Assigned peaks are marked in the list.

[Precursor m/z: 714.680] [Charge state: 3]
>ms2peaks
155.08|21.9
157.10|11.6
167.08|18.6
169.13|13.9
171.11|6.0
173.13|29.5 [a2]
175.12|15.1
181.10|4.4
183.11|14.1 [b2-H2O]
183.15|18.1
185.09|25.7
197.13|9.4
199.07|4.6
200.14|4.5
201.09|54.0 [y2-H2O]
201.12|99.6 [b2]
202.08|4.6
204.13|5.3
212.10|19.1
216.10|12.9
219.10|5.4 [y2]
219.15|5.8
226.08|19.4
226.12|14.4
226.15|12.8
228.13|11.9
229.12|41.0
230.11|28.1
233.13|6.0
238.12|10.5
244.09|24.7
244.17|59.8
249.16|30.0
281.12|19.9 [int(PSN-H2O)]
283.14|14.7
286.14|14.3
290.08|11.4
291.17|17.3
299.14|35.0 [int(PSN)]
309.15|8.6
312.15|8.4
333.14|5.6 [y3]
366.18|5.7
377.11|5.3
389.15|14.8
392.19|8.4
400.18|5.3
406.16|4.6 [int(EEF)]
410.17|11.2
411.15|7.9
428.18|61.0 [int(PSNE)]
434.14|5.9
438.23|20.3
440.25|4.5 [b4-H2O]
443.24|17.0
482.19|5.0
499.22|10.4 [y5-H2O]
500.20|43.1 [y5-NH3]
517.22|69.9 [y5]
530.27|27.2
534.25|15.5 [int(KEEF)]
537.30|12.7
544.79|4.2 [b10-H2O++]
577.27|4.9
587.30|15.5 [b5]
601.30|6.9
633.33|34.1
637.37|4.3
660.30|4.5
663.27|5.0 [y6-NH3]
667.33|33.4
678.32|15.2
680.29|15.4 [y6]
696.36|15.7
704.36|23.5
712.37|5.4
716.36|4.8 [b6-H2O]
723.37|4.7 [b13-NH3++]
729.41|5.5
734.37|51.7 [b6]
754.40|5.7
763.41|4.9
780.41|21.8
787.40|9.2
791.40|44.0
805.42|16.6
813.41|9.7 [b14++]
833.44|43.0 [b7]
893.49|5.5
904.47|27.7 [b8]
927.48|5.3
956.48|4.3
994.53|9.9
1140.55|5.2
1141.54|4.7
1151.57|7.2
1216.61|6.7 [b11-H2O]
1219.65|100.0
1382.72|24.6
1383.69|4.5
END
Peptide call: SIKEEFVATTQVEYPSNEA (confidence 0.99)
Modifications: none
Calculated mass: 2141.0164 Da
Matched intensity: 37%
Measured neutral mass: 2141.018 Da
Residues the ladder does not order: S1-I2, K3-E5, T9-E13, P15-S16, E18-A19

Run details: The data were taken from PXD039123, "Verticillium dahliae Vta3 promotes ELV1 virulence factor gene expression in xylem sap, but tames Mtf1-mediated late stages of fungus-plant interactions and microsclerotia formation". Species of origin: Verticillium dahliae JR2. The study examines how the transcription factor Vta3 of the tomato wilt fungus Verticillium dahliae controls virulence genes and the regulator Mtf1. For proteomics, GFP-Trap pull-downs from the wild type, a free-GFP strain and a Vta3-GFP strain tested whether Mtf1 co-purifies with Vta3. Recorded for this sample: strain: JR2; material: mycelium; medium: potato dextrose medium; time: 5 days growth; extract: GFP-Trap pull-down eluate. Digestion of the proteins employed trypsin. The data come from Q Exactive HF. Charge deconvolution was applied to those fragments whose charge was readable.